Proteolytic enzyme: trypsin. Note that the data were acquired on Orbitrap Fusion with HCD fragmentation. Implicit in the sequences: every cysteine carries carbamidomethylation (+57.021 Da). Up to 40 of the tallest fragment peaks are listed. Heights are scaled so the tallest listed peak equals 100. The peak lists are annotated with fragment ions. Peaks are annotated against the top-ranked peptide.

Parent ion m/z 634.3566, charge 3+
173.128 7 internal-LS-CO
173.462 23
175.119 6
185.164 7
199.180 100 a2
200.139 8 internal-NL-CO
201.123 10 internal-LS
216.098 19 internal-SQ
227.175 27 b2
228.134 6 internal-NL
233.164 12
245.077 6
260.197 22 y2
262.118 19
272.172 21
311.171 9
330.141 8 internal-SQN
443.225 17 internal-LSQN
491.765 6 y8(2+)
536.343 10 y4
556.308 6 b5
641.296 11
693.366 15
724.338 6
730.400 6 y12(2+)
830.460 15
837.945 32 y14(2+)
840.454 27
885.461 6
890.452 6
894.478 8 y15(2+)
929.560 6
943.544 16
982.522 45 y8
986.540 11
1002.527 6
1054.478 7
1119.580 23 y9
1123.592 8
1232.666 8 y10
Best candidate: LLSQNLIHPAYDYILK
Confidence: 0.99
Elemental formula: C90H141N21O24
Precursor mass error: +1.1 ppm
Matched intensity: 60%
Bonds covered: 9 of 15
Neutral mass: 1900.048 Da
Stretches of unproven order: S3-Q4, P9-D12, Y13-I14, L15-K16